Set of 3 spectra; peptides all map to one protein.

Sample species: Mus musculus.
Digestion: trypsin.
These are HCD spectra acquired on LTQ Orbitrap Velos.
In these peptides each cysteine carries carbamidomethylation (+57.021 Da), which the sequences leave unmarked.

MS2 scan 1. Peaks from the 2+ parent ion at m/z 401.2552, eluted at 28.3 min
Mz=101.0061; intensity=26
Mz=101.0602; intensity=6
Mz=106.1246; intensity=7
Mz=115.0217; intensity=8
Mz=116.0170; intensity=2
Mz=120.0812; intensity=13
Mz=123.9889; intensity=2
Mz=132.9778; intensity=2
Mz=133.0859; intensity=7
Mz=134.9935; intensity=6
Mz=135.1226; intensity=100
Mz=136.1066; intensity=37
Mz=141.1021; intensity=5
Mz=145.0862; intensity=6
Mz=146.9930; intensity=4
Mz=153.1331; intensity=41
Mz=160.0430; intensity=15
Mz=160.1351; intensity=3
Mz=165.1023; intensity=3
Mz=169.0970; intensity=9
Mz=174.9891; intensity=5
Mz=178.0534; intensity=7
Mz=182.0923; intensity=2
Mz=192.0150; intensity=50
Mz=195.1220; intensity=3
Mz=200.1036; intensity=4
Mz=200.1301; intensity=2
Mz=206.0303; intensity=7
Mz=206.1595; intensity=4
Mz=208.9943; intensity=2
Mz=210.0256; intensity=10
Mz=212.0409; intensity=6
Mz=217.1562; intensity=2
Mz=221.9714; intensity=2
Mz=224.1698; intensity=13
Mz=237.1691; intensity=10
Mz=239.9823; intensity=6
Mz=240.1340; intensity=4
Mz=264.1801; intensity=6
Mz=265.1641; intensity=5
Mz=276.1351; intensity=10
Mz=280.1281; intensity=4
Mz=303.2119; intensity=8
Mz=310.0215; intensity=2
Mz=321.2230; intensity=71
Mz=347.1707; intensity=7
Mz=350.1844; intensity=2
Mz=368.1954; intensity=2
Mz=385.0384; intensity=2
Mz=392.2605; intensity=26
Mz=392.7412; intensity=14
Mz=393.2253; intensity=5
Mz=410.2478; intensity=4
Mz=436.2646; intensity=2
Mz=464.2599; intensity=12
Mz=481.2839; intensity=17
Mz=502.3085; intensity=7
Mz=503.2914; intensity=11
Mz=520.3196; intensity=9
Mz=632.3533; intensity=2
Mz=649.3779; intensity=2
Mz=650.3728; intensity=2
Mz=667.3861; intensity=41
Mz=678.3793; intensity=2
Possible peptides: {"K(+6)FQAPAK(+6)": "firm, 99%"}
Ions assigned: 135.1226 [y1-H2O]; 321.2230 [y3]; 667.3861 [y6]; 153.1331 [y1]; 136.1066 [y1-NH3]; 392.2605 [y4]; 481.2839 [b4]; 392.7412 [p-NH3++]; 120.0812 [immonium F]; 224.1698 [y2]; 464.2599 [b4-NH3]; 503.2914 [y5-NH3]; 276.1351 [internal-FQ]; 169.0970 [internal-AP]; 520.3196 [y5]; 303.2119 [y3-H2O]; 347.1707 [internal-FQA]; 264.1801 [b2-H2O]; 393.2253 [b3-NH3]; 141.1021 [internal-AP-CO]; 265.1641 [b2-NH3]; 206.1595 [y2-H2O]; 410.2478 [b3]; 200.1036 [internal-QA]; 240.1340 [internal-APA]; 649.3779 [b6]; 632.3533 [b6-NH3]; 368.1954 [internal-QAPA]

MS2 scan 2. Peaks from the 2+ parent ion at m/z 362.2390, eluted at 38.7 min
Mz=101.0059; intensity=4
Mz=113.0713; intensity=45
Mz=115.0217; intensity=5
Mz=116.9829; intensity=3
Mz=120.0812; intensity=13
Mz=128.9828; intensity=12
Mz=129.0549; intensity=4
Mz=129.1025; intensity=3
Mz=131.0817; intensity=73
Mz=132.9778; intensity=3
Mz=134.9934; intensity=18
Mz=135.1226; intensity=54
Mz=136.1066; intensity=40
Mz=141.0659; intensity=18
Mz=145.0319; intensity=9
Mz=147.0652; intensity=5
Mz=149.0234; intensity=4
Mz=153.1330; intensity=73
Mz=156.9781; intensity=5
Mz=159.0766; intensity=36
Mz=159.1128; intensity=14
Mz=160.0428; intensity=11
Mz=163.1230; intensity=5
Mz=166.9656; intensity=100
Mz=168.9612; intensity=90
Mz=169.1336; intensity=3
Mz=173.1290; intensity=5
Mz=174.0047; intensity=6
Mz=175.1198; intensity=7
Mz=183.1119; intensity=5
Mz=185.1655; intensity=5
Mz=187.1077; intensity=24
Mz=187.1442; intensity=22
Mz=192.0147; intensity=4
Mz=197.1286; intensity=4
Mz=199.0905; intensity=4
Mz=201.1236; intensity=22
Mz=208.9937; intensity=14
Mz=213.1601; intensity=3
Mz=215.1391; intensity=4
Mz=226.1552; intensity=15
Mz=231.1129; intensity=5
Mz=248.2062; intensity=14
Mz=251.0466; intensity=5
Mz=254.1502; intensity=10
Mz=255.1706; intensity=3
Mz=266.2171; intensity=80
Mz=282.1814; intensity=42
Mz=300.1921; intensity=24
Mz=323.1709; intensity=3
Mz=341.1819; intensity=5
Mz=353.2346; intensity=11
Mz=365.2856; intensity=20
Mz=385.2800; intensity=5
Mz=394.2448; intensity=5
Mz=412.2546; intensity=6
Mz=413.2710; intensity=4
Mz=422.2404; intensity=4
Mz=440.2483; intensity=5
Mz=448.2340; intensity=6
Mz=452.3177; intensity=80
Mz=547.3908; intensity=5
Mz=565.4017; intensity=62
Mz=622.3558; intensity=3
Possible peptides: {"GTLSVLK(+6)": "firm, 99%"}
Ions assigned: 266.2171 [y2]; 452.3177 [y4]; 153.1330 [y1]; 131.0817 [a2]; 565.4017 [y5]; 135.1226 [y1-H2O]; 282.1814 [internal-LSV-H2O]; 136.1066 [y1-NH3]; 159.0766 [b2]; 300.1921 [internal-LSV]; 187.1077 [internal-SV]; 201.1236 [internal-LS]; 187.1442 [internal-TL-CO]; 365.2856 [y3]; 141.0659 [b2-H2O]; 248.2062 [y2-H2O]; 159.1128 [internal-SV-CO]; 353.2346 [p-H2O++]; 254.1502 [b3-H2O]; 185.1655 [internal-VL-CO]; 341.1819 [b4-H2O]; 440.2483 [b5-H2O]; 183.1119 [internal-LS-H2O]; 547.3908 [y5-H2O]; 173.1290 [internal-LS-CO]; 215.1391 [internal-TL]; 197.1286 [internal-TL-H2O]; 213.1601 [internal-VL]

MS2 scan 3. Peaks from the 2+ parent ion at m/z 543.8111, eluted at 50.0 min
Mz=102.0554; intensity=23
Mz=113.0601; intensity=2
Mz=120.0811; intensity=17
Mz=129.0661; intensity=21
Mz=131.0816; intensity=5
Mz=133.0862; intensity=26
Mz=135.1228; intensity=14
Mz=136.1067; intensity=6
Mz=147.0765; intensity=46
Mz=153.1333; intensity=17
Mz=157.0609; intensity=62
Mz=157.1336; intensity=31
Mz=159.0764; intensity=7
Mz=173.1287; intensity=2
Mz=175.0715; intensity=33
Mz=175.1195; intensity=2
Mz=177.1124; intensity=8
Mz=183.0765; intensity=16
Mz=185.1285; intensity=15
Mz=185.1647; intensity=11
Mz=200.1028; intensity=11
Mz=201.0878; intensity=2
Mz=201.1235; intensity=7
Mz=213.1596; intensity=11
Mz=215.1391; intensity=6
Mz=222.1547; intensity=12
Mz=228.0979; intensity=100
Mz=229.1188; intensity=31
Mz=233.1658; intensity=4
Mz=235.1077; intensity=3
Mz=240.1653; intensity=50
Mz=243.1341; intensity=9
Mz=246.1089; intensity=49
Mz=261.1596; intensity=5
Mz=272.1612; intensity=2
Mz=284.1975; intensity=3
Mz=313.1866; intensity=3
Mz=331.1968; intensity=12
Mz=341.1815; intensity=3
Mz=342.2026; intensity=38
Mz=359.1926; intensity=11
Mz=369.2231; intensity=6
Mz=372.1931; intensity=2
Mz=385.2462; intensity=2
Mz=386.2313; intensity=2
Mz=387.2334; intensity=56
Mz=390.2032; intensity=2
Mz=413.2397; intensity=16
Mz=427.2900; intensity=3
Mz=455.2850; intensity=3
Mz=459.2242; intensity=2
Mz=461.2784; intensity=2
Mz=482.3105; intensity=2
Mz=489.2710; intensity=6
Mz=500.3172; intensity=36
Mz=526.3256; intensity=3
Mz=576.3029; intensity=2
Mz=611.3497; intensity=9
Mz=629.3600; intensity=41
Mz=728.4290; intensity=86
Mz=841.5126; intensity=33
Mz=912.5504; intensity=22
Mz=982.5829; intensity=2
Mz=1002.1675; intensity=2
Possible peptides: {"SSAIVEIFSK(+6)": "firm, 99%"}
Ions assigned: 228.0979 [b3-H2O]; 728.4290 [y6]; 157.0609 [b2-H2O]; 387.2334 [y3]; 240.1653 [y2]; 246.1089 [b3]; 147.0765 [a2]; 629.3600 [y5]; 342.2026 [internal-IVE]; 500.3172 [y4]; 841.5126 [y7]; 175.0715 [b2]; 157.1336 [internal-AI-CO]; 229.1188 [internal-VE]; 102.0554 [immonium E]; 912.5504 [y8]; 120.0811 [immonium F]; 153.1333 [y1]; 413.2397 [internal-AIVE]; 185.1285 [internal-AI]; 135.1228 [y1-H2O]; 222.1547 [y2-H2O]; 331.1968 [a4]; 185.1647 [internal-IV-CO]; 359.1926 [b4]; 213.1596 [internal-IV]; 611.3497 [y5-H2O]; 243.1341 [internal-EI]; 201.1235 [internal-VE-CO]; 159.0764 [internal-SA]; 489.2710 [internal-VEIF]; 136.1067 [y1-NH3]; 215.1391 [internal-EI-CO]; 369.2231 [y3-H2O]; 131.0816 [internal-SA-CO]; 261.1596 [internal-IF]; 233.1658 [internal-IF-CO]; 284.1975 [internal-AIV]; 341.1815 [b4-H2O]; 235.1077 [internal-FS]; 455.2850 [internal-IVEI]; 390.2032 [internal-EIF]; 272.1612 [internal-SAI]; 372.1931 [internal-EIF-H2O]; 482.3105 [y4-H2O]

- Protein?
  LIM domain and actin-binding protein 1 (Lima1, Q9ERG0).

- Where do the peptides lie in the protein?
  SSAIVEIFSK (31-40), GTLSVLK (67-73), KFQAPAK (379-385).

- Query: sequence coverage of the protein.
  Of 753 residues, they cover 24 (3%).